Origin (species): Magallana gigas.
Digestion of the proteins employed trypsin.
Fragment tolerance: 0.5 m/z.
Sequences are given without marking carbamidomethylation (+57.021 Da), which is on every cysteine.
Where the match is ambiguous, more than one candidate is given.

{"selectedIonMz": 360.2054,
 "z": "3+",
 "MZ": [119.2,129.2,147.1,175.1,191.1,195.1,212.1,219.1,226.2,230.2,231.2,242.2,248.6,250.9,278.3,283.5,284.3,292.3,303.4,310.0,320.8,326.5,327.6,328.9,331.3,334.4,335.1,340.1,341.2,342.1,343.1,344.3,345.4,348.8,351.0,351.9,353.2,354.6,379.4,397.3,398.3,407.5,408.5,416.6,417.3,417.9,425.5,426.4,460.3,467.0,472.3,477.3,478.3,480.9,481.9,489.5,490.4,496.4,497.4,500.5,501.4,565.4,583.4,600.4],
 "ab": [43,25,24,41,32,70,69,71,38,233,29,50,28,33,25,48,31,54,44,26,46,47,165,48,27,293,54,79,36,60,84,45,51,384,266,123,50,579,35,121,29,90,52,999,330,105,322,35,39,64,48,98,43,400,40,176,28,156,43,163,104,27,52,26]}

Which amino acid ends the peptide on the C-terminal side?
K (lysine).

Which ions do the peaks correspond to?
y1 +K	147.1
y3 +IH	397.3
y4 +V	496.4
y7^2 +QPQ	425.5
y8^2 +Q	489.5
b2 +TQ	230.2
b5 +QPQ	583.4
p-H2O^3	354.6
y4+i	497.4

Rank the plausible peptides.
TQQPQVIHK (99%)

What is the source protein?
small monomeric GTPase (A0A8W8M8J1), residues 6 to 14; it is shared, with other genes numbering 2.

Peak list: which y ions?
y1, y3, y4, y7 and y8.

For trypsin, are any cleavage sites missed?
None present.

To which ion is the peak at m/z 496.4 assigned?
The peak at m/z 496.4 is assigned to y4, which represents the last 4 residues (VIHK), charge 1+.